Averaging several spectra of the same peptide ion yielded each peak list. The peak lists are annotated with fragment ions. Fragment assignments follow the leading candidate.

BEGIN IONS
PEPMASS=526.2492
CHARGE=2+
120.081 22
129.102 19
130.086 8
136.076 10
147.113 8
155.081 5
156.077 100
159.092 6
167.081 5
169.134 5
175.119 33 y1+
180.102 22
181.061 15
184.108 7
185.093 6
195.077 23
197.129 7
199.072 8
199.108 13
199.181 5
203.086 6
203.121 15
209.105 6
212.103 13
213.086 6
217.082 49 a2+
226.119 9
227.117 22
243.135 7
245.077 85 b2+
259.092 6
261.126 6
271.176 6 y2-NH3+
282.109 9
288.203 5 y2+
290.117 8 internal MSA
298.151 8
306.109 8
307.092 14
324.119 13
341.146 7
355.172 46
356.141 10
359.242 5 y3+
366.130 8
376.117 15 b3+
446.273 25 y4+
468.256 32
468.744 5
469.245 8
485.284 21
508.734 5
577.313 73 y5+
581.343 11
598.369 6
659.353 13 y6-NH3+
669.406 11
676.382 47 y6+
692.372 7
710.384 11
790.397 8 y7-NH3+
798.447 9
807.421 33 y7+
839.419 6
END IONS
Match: DEMVMSAIR 99%
Formula: C42H74N12O15S2
Calculated monoisotopic mass: 1050.4838 Da
Explained intensity: 39%
Stretches of unproven order: D1-E2

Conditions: Sample: Escherichia coli. These are HCD spectra.